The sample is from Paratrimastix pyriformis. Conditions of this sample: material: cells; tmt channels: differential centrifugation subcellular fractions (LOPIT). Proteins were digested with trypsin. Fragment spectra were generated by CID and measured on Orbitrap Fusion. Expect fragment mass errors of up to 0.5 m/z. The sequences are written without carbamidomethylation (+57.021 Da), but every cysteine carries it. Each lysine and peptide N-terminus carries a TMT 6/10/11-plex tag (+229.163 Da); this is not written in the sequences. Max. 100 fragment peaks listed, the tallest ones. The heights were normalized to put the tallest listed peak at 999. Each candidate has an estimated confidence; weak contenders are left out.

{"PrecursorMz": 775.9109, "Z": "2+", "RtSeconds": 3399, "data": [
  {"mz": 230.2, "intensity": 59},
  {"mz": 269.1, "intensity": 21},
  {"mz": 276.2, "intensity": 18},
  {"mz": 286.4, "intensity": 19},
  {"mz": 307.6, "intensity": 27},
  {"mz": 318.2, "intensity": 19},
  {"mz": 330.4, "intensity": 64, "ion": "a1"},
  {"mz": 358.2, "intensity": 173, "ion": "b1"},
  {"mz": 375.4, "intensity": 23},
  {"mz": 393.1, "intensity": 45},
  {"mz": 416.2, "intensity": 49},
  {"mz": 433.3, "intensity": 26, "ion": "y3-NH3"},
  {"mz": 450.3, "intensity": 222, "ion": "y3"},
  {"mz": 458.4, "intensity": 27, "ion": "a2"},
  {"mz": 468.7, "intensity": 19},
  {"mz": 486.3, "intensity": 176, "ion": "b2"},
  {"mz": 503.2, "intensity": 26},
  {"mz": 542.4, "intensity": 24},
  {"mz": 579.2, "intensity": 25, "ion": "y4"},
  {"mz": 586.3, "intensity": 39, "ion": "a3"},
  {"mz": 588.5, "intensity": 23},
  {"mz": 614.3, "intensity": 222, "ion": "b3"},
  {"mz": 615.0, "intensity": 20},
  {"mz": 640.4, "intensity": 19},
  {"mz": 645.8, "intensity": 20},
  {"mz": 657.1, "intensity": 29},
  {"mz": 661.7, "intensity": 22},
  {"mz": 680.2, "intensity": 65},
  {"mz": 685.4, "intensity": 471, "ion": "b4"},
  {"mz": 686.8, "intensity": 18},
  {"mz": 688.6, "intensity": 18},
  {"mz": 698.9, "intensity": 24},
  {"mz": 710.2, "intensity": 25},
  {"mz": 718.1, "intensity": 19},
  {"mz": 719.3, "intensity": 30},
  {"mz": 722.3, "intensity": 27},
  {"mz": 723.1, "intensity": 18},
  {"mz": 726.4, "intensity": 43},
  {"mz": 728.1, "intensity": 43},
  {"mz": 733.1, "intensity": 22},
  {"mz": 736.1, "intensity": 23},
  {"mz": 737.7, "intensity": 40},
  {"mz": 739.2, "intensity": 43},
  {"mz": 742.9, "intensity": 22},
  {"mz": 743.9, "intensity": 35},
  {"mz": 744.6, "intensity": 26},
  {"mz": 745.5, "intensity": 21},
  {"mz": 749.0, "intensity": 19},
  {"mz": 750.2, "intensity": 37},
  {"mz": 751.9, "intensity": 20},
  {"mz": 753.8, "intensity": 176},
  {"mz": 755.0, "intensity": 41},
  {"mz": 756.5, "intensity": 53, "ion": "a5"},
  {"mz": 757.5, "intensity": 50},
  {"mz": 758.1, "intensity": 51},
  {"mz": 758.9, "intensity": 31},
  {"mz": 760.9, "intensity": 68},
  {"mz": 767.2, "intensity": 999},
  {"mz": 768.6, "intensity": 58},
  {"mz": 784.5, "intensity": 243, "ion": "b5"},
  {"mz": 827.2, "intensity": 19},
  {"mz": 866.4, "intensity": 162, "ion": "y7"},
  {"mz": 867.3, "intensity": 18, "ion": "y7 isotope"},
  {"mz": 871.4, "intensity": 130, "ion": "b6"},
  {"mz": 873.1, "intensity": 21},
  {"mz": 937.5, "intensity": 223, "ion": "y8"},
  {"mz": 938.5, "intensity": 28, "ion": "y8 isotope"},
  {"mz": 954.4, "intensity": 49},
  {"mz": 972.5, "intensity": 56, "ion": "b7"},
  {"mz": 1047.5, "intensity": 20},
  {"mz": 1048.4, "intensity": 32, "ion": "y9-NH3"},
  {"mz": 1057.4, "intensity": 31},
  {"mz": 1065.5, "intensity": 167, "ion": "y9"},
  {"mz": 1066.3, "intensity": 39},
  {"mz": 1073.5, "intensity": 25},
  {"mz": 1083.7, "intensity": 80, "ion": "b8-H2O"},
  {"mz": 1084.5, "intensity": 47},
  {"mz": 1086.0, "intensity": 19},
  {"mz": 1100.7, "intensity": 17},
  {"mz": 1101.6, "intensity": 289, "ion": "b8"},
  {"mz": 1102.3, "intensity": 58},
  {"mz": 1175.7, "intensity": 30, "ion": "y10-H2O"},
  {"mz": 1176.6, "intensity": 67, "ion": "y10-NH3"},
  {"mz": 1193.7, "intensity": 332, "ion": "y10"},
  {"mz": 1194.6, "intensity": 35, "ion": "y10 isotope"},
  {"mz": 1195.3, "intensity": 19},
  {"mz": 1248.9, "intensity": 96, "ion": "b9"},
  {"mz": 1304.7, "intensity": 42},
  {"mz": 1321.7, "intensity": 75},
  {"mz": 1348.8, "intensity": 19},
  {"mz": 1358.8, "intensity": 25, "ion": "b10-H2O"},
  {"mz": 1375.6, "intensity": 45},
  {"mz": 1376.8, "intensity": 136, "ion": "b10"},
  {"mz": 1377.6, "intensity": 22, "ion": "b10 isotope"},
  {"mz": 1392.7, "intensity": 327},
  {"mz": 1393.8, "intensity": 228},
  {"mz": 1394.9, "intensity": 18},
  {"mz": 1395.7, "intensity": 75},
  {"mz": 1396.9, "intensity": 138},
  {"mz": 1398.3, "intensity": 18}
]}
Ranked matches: {"QQQAVSTEFQR": "99%"}
Modifications: only the fixed ones
Monoisotopic mass: 1549.8052 Da
Precursor mass error: +1.3 ppm
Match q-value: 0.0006
From protein: serine O-acetyltransferase (PAPYR_2911, A0ABQ8UQC2)
Protein positions: 241-251